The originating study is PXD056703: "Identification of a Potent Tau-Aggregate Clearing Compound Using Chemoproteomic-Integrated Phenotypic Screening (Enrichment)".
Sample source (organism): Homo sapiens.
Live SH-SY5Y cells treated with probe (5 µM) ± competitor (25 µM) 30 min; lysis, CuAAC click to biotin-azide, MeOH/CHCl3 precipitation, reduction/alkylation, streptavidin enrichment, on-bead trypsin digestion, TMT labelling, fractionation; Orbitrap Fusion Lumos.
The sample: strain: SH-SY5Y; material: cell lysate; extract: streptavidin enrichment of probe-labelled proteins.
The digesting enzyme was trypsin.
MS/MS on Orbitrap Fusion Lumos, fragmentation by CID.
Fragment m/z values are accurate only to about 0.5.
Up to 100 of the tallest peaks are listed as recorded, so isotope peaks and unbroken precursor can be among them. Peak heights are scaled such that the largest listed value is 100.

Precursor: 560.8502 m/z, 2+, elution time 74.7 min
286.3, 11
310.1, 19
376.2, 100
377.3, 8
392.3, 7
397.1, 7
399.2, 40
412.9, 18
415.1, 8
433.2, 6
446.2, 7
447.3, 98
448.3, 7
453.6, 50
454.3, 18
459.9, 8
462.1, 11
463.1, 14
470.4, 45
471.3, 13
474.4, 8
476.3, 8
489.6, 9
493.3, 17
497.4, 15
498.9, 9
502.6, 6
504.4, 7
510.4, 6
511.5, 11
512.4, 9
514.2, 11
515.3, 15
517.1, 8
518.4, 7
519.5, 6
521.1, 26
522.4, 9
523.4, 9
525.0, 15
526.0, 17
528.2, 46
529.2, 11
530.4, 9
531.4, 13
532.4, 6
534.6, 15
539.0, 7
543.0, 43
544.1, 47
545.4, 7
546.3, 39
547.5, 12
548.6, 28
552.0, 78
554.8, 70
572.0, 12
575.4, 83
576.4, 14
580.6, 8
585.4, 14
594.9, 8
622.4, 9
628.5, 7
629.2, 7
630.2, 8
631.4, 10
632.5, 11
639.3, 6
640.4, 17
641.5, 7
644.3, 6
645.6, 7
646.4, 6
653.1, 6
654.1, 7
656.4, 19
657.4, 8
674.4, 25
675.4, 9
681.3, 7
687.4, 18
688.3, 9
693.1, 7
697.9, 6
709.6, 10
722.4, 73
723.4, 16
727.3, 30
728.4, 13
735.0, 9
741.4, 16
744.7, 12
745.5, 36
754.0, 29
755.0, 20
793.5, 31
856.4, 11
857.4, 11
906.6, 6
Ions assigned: {"310.1": "b3-H2O", "376.2": "y1", "377.3": "y1 M+1", "399.2": "b4", "447.3": "y2", "448.3": "y2 M+1", "504.4": "y7++", "546.3": "b5", "552.0": "parent-H2O++", "575.4": "y3", "576.4": "y3 M+1", "674.4": "b6", "675.4": "b6 M+1", "722.4": "y4", "723.4": "y4 M+1", "745.5": "b7", "793.5": "y5", "906.6": "y6"}
Match: LTIAFQAK[TMT6plex]
Posterior probability: 99%
Modified residues: a TMT 6/10/11-plex tag on K8 | Chemical formula: C50[13C]4H90N11[15N]O13 | Matched intensity: 37% | Bonds covered: 7 of 7 | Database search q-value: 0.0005 | Protein match: Cold shock domain-containing protein E1 (CSDE1, O75534) | Position in protein: 468-475